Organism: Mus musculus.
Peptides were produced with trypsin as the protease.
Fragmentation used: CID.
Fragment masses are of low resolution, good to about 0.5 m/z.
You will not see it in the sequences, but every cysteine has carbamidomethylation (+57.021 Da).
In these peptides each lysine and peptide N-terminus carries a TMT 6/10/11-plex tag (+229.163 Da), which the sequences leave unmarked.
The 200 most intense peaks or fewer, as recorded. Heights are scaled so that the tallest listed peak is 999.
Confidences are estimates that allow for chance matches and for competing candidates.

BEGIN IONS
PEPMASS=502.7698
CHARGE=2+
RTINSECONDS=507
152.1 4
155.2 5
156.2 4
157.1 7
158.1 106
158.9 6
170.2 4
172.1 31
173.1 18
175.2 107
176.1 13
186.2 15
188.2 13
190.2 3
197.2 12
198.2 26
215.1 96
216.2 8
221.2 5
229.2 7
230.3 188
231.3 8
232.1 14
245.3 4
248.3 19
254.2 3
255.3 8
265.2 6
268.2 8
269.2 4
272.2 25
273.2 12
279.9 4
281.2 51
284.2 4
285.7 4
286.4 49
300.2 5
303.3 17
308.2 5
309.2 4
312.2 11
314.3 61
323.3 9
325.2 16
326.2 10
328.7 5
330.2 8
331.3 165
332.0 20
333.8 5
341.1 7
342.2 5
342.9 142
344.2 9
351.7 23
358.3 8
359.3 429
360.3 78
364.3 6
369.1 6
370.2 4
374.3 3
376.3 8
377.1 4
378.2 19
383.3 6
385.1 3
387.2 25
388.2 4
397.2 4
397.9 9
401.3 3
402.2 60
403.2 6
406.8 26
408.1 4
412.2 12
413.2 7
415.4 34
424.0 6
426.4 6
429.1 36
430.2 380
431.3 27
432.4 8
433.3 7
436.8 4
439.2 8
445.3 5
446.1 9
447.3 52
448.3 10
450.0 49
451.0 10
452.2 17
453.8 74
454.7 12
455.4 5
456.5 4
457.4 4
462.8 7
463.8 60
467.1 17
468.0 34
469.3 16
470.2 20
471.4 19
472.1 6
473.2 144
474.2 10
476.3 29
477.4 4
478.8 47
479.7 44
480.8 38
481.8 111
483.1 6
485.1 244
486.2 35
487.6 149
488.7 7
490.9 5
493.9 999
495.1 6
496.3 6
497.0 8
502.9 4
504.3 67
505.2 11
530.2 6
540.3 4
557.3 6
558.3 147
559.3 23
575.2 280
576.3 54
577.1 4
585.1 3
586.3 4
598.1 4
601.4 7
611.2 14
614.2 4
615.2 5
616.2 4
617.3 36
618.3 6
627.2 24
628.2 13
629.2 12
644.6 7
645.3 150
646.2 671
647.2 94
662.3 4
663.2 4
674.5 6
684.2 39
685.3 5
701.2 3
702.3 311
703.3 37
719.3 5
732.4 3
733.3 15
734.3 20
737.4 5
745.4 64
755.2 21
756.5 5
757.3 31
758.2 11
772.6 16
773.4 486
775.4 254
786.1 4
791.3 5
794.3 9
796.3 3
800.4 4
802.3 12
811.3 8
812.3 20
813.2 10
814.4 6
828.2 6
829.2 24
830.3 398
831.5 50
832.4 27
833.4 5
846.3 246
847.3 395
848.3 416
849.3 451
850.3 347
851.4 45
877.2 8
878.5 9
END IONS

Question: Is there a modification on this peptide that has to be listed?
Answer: None to report.

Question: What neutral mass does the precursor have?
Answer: It comes to 1003.525 Da, via (m/z − 1.00728) × 2.

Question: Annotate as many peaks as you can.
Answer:
| m/z | ion |
|---|---|
| 175.2 | y1 +R |
| 447.3 | y5 |
| 575.2 | y7 +AG |
| 646.2 | y8 +A |
| 359.3 | b1 +E |
| 430.2 | b2 +A |
| 558.3 | b4 +AG |
| 645.3 | b5 +S |
| 702.3 | b6 +G |
| 773.4 | b7 +A |
| 830.3 | b8 +G |
| 158.1 | y1-NH3 |
| 429.1 | y5-H2O |
| 627.2 | b5-H2O |
| 684.2 | b6-H2O |
| 331.3 | a1 |
| 402.2 | a2 |
| 473.2 | a3 |
| 617.3 | a5 |
| 745.4 | a7 |
| 215.1 | y2-NH3 or y5-H2O(2+) |
| 493.9 | p-H2O(2+) |
| 431.3 | b2 13C |
| 448.3 | y5 13C |
| 559.3 | b4 13C |
| 576.3 | y7 13C |
| 628.2 | b5-H2O 13C |
| 647.2 | y8 13C |
| 685.3 | b6-H2O 13C |
| 703.3 | b6 13C |

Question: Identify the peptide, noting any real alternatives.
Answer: {"EAAGSGAGR": "99%"}

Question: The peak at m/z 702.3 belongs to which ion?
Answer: For m/z 702.3, the assignment is b6: the first 6 residues (EAAGSG), charge 1+.

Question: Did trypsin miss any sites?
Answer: None were missed.